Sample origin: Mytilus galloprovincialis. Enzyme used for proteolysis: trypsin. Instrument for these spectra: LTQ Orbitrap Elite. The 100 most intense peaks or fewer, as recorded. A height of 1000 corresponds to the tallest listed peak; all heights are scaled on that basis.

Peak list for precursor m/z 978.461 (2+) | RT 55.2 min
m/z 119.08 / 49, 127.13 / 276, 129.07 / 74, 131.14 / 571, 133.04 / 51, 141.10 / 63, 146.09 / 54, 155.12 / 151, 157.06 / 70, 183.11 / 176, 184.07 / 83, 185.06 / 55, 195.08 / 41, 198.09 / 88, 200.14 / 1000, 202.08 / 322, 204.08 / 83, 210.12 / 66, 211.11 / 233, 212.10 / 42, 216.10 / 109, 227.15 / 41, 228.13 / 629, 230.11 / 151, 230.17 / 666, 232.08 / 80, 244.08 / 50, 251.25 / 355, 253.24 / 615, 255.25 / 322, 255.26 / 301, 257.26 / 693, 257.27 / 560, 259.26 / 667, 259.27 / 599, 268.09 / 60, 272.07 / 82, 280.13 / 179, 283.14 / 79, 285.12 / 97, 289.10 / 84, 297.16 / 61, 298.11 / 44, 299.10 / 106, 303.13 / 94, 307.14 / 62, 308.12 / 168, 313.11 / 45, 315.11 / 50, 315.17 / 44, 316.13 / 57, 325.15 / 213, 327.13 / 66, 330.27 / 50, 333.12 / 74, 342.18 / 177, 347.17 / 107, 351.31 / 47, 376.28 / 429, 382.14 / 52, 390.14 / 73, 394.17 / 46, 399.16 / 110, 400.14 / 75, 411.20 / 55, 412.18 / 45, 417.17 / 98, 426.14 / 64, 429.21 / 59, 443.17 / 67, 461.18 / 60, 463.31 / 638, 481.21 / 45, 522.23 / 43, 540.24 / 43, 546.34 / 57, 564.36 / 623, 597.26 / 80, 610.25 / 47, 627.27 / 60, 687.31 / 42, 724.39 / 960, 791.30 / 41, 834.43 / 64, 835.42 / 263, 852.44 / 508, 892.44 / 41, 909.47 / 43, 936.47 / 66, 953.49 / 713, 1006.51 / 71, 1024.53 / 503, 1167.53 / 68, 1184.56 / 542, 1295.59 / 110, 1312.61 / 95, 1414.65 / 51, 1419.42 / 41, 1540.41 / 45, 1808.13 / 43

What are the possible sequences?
{"NLNSNTQC[Carbamidomethyl]ATQC[Carbamidomethyl]TSK[TMT6plex]": "99%"}

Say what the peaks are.
y1	376.28
y2	463.31
y3	564.36
y4	724.39
y5	852.44
y6	953.49
y7	1024.53
y8	1184.56
y9	1312.61
b2	228.13
b3	342.18
b4	429.21
y3-H2O	546.34
y5-H2O	834.43
y5-NH3	835.42
y6-NH3	936.47
y7-H2O	1006.51
y8-NH3	1167.53
y9-NH3	1295.59
b2-H2O	210.12
b2-NH3	211.11
b3-NH3	325.15
b4-H2O	411.20
b4-NH3	412.18
b6-NH3	627.27
a2	200.14
internal-NS-H2O	184.07
internal-NT-H2O	198.09
internal-NS	202.08
internal-C[Carbamidomethyl]A-CO	204.08
internal-TQ-H2O	212.10
internal-NT	216.10
internal-TQ	230.11
internal-C[Carbamidomethyl]A	232.08
internal-SNT-H2O	285.12
internal-QC[Carbamidomethyl]	289.10
internal-LNS-H2O	297.16
internal-NSN-H2O	298.11
internal-SNT	303.13
internal-C[Carbamidomethyl]AT-H2O	315.11
internal-LNS	315.17
internal-NSN	316.13
internal-C[Carbamidomethyl]AT	333.12
internal-TQC[Carbamidomethyl]	390.14
internal-NSNT	417.17
internal-TQC[Carbamidomethyl]A	461.18
imm(C(cam))	133.04
tag ion	230.17
reporter	127.13
reporter	131.14

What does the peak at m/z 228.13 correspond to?
m/z 228.13 is identified as b2, representing the first 2 residues (NL), charge 1+.

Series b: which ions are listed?
b2, b3 and b4.

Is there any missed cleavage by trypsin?
None.